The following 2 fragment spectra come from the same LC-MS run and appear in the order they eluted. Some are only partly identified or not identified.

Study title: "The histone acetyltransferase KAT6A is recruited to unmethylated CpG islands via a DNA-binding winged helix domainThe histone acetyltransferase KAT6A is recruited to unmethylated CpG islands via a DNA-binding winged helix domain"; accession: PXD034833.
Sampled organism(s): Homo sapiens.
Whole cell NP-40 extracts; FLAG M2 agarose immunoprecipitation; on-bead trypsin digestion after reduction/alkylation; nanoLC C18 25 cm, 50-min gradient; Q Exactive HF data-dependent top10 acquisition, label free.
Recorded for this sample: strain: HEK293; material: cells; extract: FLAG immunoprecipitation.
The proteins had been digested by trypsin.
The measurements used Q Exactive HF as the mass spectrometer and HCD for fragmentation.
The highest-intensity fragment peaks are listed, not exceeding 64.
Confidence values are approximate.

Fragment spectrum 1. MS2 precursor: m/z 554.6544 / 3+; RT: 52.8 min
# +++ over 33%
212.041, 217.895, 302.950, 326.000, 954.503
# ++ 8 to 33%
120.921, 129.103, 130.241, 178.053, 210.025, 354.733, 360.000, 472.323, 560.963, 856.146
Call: ARLLVGNDDVHIIAR
Posterior probability: 60%
Fragment annotation: y6++ 354.733 | y4 472.323 | b9 954.503

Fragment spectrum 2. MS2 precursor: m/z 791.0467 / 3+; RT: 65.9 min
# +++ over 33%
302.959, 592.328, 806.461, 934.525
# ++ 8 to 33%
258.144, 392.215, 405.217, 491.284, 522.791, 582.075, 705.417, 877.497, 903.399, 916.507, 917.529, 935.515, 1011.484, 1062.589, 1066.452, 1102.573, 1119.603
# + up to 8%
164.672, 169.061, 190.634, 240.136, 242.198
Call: QDVLC[Carbamidomethyl]LC[Carbamidomethyl]FSPSEETLVASTSK
Posterior probability: 60%
Fragment annotation: int VAS-H2O 240.136 | int VAS 258.144 | y6 592.328 | y7 705.417 | y8 806.461 | y9 935.515